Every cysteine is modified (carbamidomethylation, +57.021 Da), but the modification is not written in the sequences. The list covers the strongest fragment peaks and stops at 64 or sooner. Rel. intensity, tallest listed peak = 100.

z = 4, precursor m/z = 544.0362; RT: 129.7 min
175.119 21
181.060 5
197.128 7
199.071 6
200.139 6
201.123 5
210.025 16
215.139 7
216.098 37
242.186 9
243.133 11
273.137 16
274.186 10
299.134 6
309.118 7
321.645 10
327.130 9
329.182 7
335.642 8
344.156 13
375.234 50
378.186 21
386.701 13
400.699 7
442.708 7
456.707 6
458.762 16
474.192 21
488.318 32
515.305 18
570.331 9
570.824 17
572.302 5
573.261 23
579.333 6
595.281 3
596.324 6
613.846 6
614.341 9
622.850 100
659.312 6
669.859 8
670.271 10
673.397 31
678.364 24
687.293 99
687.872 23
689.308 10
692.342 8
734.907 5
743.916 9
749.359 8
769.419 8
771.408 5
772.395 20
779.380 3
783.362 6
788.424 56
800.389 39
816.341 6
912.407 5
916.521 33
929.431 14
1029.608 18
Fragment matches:
* 175.119 = y(1) +R
* 274.186 = y(2) +V
* 375.234 = y(3) +T
* 488.318 = y(4) +I
* 673.397 = y(6) +GQ
* 788.424 = y(7) +D
* 916.521 = y(8) +K
* 458.762 = y(8)^2
* 1029.608 = y(9) +L
* 515.305 = y(9)^2
* 579.333 = y(10)^2 +Q
* 622.850 = y(11)^2 +S
* 743.916 = y(13)^2 +LE
* 474.192 = b(4)
* 573.261 = b(5) +V
* 344.156 = b(6)^2 +N
* 800.389 = b(7) +L
* 400.699 = b(7)^2
* 929.431 = b(8) +E
* 779.380 = b(14)^2
* 570.331 = y(10)-H2O^2
* 570.824 = y(10)-NH3^2
* 613.846 = y(11)-H2O^2
* 614.341 = y(11)-NH3^2
* 678.364 = y(12)-H2O^2
* 734.907 = y(13)-H2O^2
* 335.642 = b(6)-NH3^2
* 783.362 = b(7)-NH3
* 912.407 = b(8)-NH3
* 456.707 = b(8)-NH3^2
* 772.395 = a(7)
* 197.128 = int(IT-H2O)
* 201.123 = int(TV)
* 215.139 = int(IT)
* 216.098 = int(SQ)
* 242.186 = int(LK)
* 243.133 = int(LE)
* 329.182 = int(SQL)
Proposed sequence: SDRDVNLESQLKDGQITVR, probability 0.99
Mods: none
Elemental formula: C89H153N29O34
Monoisotopic mass: 2172.1135 Da
Intensity explained: 69%
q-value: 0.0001
Observed mass: 2172.116 Da

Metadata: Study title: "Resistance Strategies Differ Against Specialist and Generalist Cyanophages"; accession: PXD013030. Recorded for this sample: organism: Synechococcus; treatment: cyanophage infection. Cleaved with trypsin. Instrument and fragmentation method: Q Exactive, HCD.